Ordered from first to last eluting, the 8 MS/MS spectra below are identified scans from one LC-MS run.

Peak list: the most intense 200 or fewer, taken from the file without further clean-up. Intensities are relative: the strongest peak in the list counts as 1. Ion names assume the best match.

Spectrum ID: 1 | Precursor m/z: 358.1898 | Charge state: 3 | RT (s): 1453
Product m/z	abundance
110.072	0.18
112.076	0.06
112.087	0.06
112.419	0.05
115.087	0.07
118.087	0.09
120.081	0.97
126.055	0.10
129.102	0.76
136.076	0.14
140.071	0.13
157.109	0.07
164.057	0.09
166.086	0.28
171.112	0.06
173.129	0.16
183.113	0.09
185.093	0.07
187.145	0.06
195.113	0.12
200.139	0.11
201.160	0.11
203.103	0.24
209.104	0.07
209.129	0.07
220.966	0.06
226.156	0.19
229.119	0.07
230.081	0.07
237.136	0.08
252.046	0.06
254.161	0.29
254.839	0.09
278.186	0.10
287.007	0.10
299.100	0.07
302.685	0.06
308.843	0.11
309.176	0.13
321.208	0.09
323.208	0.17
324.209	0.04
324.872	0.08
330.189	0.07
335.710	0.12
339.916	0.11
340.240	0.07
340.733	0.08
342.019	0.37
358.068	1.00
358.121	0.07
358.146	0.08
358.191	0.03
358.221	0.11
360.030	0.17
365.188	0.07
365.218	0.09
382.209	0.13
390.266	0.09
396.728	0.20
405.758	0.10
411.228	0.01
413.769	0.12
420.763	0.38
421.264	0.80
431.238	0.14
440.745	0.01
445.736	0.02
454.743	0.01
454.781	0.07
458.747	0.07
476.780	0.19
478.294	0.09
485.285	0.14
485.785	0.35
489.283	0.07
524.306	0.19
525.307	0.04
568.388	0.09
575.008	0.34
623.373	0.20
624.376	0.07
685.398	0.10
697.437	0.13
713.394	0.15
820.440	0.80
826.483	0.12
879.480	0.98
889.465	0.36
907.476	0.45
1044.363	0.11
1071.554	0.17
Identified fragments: 166.086 (y1), 254.161 (b2), 302.685 (b5^2), 820.440 (b7), 907.476 (b8), 237.136 (b2-NH3), 431.238 (b4-NH3), 889.465 (b8-H2O), 879.480 (a8), 358.191 (precursor^3), 112.087 (Imm-R-NH3), 120.081 (Imm-F)
Putative IDs:
1. RPPPRSESF (strong, 90%)
Formula: C47H73N15O14; Organism: Homo sapiens

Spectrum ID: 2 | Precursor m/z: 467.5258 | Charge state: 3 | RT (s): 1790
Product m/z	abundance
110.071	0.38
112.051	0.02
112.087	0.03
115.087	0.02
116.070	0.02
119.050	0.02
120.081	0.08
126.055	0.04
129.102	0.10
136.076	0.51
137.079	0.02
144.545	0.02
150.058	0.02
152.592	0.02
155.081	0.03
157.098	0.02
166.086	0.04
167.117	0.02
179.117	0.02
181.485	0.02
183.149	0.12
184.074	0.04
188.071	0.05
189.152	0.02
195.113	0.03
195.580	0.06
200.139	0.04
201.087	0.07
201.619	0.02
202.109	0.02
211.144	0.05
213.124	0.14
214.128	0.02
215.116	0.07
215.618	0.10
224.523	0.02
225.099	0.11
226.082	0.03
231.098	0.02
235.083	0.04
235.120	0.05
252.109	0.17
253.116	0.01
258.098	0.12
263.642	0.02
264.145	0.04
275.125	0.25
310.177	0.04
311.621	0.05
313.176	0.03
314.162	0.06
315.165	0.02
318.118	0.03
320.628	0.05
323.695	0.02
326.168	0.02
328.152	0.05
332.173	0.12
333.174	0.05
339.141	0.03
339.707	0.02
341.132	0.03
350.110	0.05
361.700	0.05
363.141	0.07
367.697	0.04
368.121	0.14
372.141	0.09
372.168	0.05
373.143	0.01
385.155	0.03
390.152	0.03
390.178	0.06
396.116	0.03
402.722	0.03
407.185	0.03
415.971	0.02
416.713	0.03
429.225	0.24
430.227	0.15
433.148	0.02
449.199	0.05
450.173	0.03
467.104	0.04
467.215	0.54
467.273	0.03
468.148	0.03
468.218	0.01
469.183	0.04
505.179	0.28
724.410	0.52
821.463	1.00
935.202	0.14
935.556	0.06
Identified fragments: 166.086 (y1), 253.116 (y2), 390.178 (y3), 275.125 (b2), 390.152 (b3), 195.580 (b3^2), 505.179 (b4), 372.168 (y3-H2O), 372.141 (b3-H2O), 339.141 (NHS internal), 368.121 (HDD internal), 110.071 (Imm-H), 120.081 (Imm-F), 136.076 (Imm-Y), 137.079 (Imm-Y M+1), 373.143 (b3-H2O M+1)
Putative IDs:
1. HHDDYTQNHSF (very strong, 99%)
Formula: C60H77N19O21; Organism: Homo sapiens

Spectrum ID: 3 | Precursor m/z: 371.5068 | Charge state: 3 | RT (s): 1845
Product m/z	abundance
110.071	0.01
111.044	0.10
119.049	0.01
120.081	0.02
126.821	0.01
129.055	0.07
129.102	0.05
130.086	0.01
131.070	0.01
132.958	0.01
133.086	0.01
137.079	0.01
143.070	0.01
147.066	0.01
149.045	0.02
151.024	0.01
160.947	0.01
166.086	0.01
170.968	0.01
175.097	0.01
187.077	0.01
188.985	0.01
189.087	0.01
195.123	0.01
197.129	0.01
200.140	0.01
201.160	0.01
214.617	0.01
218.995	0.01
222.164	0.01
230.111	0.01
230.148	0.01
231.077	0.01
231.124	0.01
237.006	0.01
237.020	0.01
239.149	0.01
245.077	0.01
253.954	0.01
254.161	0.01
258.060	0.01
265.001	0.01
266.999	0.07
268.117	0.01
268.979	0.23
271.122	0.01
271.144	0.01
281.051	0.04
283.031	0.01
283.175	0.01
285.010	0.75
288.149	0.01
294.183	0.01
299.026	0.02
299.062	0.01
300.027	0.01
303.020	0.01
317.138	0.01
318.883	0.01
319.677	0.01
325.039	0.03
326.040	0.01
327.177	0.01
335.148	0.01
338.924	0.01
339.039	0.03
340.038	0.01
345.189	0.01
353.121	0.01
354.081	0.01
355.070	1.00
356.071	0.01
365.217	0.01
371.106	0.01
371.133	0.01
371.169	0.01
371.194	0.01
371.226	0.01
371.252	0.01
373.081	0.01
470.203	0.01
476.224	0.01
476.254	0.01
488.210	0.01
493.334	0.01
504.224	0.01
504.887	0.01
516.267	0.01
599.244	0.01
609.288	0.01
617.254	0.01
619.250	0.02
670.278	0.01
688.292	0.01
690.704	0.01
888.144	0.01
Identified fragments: 166.086 (y1), 294.183 (y2), 365.217 (y3), 609.288 (y5), 288.149 (b2), 504.224 (b4), 619.250 (b5), 476.254 (y4-H2O), 271.122 (b2-NH3), 120.081 (Imm-F)
Putative IDs:
1. MRSEDEAKF (strong, 90%)
Formula: C46H73N13O17S; Organism: Homo sapiens

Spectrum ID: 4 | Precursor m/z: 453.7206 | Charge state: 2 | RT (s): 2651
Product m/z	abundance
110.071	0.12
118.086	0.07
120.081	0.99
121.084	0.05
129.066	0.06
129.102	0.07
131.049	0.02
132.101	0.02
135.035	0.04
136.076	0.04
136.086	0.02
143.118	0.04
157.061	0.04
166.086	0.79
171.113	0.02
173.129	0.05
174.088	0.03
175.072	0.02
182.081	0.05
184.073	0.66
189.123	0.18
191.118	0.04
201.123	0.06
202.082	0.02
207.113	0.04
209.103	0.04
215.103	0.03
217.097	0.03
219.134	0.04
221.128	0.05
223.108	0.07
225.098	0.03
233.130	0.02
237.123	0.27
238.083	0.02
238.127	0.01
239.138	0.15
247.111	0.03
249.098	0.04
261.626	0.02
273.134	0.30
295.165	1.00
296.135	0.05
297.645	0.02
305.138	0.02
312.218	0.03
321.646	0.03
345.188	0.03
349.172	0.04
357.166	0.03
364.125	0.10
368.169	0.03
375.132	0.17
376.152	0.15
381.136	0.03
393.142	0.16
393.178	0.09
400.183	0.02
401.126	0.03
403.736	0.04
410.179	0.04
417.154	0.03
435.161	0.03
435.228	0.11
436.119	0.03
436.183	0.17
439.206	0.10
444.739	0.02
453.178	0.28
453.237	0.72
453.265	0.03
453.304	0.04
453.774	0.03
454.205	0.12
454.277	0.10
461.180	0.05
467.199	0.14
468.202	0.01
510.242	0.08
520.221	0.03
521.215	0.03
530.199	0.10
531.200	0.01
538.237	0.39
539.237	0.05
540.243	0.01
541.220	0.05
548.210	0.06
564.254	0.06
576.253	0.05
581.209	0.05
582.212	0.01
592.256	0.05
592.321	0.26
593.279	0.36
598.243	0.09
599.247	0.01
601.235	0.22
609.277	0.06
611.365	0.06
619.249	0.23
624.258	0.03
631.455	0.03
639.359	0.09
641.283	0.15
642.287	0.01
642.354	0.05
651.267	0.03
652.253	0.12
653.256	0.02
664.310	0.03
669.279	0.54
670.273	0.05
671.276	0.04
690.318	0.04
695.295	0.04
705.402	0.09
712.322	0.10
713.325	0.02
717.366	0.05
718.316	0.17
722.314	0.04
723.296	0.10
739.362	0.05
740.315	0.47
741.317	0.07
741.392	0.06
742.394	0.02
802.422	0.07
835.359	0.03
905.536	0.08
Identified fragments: 118.086 (y1), 189.123 (y2), 249.098 (b2), 364.125 (b3), 461.180 (b4), 548.210 (b5), 619.249 (b6), 718.316 (b7), 171.113 (y2-H2O), 530.199 (b5-H2O), 601.235 (b6-H2O), 690.318 (a7), 110.071 (Imm-H), 531.200 (b5-H2O M+1)
Putative IDs:
1. (pyro)-QHDPSAVAV (strong, 90%)
Formula: C39H59N11O14; Organism: Homo sapiens

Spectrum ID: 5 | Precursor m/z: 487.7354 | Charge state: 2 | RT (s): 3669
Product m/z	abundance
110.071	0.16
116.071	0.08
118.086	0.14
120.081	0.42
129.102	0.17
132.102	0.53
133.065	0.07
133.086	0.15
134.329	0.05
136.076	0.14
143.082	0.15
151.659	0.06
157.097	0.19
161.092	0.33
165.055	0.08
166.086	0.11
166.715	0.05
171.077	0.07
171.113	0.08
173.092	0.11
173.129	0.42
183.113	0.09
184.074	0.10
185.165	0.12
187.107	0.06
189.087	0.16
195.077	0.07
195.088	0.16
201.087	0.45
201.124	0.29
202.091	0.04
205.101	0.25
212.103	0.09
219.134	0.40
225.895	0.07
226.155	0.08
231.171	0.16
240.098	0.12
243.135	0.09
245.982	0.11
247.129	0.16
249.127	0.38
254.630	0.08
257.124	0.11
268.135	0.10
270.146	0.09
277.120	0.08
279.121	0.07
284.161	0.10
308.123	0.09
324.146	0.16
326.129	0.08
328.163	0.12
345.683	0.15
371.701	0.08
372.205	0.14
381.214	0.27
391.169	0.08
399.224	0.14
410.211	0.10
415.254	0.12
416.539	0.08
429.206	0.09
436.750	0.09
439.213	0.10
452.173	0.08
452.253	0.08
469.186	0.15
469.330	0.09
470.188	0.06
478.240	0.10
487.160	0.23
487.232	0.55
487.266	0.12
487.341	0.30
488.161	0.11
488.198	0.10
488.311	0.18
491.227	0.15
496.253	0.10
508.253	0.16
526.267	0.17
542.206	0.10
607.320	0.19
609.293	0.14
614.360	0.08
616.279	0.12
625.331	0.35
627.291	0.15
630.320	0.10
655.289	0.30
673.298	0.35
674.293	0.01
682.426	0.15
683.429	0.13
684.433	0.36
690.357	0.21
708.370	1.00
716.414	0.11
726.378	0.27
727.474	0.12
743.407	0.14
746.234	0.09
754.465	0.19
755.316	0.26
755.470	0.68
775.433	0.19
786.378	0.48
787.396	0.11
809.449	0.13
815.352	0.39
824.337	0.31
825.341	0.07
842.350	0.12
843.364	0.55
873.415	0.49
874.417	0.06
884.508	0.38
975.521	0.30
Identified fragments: 132.102 (y1), 247.129 (y2), 616.279 (y5), 673.298 (y6), 786.378 (y7), 873.415 (y8), 189.087 (b2), 496.253 (b5), 627.291 (b6), 843.364 (b8), 655.289 (y6-H2O), 171.077 (b2-H2O), 284.161 (b3-H2O), 478.240 (b5-H2O), 161.092 (a2), 326.129 (GHM internal), 439.213 (IGHM internal), 110.071 (Imm-H), 874.417 (y8 M+1)
Putative IDs:
1. TSIGHMTDL (very strong, 99%)
Formula: C40H67N11O15S; Organism: Homo sapiens

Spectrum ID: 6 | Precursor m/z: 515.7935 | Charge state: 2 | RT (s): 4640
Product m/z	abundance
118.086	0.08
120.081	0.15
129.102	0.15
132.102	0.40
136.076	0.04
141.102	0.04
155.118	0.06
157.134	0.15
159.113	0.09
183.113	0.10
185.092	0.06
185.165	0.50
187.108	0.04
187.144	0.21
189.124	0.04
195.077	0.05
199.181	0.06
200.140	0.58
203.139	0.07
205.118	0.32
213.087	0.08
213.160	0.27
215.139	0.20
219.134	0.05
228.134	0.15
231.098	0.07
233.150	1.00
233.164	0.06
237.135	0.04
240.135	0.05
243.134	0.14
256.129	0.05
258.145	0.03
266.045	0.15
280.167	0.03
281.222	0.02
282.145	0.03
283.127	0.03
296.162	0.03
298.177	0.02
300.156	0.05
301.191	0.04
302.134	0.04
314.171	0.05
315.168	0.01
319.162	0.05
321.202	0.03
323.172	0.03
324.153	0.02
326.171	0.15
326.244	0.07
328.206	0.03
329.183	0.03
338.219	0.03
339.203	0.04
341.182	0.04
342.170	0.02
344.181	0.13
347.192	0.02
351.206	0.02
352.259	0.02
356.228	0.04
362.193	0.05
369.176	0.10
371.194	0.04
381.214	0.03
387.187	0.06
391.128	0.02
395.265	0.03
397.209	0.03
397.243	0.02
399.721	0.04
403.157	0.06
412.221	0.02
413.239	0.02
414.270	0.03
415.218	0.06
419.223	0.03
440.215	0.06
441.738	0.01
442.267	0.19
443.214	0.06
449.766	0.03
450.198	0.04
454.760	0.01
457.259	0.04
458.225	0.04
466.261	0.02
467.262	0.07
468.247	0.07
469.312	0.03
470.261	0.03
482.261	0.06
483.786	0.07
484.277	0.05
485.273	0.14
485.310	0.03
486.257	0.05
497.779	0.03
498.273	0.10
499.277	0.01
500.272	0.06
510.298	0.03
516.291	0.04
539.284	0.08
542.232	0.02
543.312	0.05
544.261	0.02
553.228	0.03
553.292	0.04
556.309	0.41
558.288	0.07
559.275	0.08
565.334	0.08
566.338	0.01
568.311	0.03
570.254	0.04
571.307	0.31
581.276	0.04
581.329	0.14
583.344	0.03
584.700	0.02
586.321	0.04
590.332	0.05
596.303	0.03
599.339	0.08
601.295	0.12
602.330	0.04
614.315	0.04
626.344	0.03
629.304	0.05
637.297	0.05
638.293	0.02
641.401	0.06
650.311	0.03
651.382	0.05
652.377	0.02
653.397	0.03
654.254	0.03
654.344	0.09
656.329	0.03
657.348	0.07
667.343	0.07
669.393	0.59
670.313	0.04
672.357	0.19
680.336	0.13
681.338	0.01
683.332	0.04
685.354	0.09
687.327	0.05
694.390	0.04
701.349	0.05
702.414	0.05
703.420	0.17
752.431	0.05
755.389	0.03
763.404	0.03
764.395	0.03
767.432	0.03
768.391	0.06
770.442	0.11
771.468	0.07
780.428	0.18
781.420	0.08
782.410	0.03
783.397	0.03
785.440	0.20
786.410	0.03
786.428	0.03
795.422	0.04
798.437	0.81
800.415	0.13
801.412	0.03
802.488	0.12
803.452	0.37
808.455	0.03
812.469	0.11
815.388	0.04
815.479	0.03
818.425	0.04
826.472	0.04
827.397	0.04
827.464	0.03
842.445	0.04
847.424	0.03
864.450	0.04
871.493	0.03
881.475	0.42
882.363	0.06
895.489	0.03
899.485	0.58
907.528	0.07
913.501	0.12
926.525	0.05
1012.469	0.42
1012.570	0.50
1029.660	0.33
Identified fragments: 132.102 (y1), 233.150 (y2), 362.193 (y3), 803.452 (y7), 228.134 (b2), 356.228 (b3), 485.273 (b4), 556.309 (b5), 669.393 (b6), 798.437 (b7), 399.721 (b7^2), 899.485 (b8), 215.139 (y2-H2O), 344.181 (y3-H2O), 657.348 (y6-H2O), 785.440 (y7-H2O), 786.428 (y7-NH3), 449.766 (y8-H2O^2), 338.219 (b3-H2O), 339.203 (b3-NH3), 467.262 (b4-H2O), 468.247 (b4-NH3), 539.284 (b5-NH3), 651.382 (b6-H2O), 780.428 (b7-H2O), 881.475 (b8-H2O), 200.140 (a2), 641.401 (a6), 770.442 (a7), 871.493 (a8), 213.087 (ET-H2O internal), 231.098 (ET internal), 240.135 (KE-H2O internal), 243.134 (IE internal), 258.145 (KE internal), 296.162 (EAI-H2O internal), 314.171 (EAI internal), 329.183 (KEA internal), 415.218 (AIET internal), 442.267 (LKEA internal), 443.214 (EAIE internal)
Putative IDs:
1. NLKEAIETI (very strong, 99%)
Formula: C45H79N11O16; Organism: Homo sapiens
Looks chimeric with: VLIEGSINSV, charge 2, m/z 515.79; its peaks: 118.086 (y1), 205.118 (y2), 213.160 (b2), 319.162 (y3), 326.244 (b3), 599.339 (b6), 818.425 (y8), 826.472 (b8), 913.501 (b9)

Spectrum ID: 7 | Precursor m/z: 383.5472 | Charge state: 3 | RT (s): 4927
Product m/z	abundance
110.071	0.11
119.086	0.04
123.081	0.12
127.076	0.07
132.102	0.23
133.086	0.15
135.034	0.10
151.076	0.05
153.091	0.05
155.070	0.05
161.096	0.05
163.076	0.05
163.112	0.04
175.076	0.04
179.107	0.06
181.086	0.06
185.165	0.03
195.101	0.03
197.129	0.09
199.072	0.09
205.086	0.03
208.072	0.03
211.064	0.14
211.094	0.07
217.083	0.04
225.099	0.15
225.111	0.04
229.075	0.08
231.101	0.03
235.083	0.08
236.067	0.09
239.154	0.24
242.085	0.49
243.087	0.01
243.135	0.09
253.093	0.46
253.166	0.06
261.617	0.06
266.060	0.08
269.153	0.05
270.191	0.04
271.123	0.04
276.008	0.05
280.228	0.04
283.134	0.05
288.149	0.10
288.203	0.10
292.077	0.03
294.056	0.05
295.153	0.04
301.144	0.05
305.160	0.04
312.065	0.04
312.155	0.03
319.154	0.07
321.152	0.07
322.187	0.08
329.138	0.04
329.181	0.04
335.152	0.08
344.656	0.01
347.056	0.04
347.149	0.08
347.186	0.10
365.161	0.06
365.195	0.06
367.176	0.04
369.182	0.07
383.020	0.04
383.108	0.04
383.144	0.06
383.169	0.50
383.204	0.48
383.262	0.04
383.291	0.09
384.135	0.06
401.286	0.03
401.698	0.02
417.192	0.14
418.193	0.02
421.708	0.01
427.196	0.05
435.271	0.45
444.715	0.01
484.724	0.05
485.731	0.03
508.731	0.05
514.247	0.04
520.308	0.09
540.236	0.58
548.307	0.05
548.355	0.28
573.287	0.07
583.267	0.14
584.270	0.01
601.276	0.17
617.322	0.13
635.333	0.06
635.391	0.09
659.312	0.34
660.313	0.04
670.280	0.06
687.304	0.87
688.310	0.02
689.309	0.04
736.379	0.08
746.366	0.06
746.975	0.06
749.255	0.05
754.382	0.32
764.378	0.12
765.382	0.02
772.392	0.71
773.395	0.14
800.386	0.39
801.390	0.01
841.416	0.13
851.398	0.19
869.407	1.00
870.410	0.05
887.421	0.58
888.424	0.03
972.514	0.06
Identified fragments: 322.187 (y2), 435.271 (y3), 548.355 (y4), 635.391 (y5), 288.149 (b2), 417.192 (b3), 514.247 (b4), 601.276 (b5), 301.144 (b5^2), 305.160 (y2-NH3), 271.123 (b2-NH3), 583.267 (b5-H2O), 418.193 (b3 M+1), 584.270 (b5-H2O M+1)
Putative IDs:
1. MREPSLLRF (strong, 90%)
Formula: C51H85N15O13S; Organism: Homo sapiens
Looks chimeric with: DHMRFISEL, charge 3, m/z 383.19; its peaks: 132.102 (y1), 253.093 (b2), 384.135 (b3), 540.236 (b4), 687.304 (b5), 800.386 (b6), 887.421 (b7)

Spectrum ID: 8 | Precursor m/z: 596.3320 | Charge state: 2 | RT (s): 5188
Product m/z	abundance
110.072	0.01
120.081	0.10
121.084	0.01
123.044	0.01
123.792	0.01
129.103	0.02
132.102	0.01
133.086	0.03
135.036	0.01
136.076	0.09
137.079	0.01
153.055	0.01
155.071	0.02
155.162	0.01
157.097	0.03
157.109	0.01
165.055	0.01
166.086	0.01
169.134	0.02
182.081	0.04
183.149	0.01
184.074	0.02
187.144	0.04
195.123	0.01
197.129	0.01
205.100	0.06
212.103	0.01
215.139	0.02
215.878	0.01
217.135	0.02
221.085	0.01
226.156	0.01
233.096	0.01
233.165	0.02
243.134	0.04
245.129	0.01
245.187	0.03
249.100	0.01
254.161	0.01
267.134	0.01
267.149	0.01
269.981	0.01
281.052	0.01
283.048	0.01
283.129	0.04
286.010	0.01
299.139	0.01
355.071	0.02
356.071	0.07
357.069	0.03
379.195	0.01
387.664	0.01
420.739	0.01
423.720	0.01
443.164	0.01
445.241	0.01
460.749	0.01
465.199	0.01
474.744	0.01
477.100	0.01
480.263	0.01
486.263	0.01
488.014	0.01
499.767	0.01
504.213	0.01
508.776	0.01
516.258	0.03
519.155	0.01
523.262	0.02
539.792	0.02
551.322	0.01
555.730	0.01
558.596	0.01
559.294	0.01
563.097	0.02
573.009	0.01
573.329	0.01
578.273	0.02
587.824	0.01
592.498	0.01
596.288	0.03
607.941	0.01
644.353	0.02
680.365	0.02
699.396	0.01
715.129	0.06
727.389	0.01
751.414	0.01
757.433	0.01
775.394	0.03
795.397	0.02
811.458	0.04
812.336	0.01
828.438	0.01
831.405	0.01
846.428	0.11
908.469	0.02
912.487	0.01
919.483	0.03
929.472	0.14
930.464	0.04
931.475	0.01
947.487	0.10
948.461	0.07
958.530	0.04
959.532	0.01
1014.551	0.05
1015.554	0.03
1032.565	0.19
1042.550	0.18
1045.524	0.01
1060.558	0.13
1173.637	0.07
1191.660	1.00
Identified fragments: 132.102 (y1), 245.187 (y2), 254.161 (b2), 516.258 (b4), 644.353 (b5), 775.394 (b6), 846.428 (b7), 423.720 (b7^2), 947.487 (b8), 1060.558 (b9), 460.749 (y8-H2O^2), 379.195 (b6-H2O^2), 929.472 (b8-H2O), 1042.550 (b9-H2O), 919.483 (a8), 1032.565 (a9), 587.824 (precursor-NH3^2), 1191.660 (precursor), 120.081 (Imm-F), 121.084 (Imm-F M+1)
Putative IDs:
1. RPFDKMATLL (very strong, 99%)
Formula: C54H90N14O14S; Organism: Homo sapiens

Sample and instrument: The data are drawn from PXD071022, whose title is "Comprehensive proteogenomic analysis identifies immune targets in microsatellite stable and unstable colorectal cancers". The sample is from Homo sapiens. Note that the peptides were measured with no protease digestion. Data were collected on Orbitrap Ascend.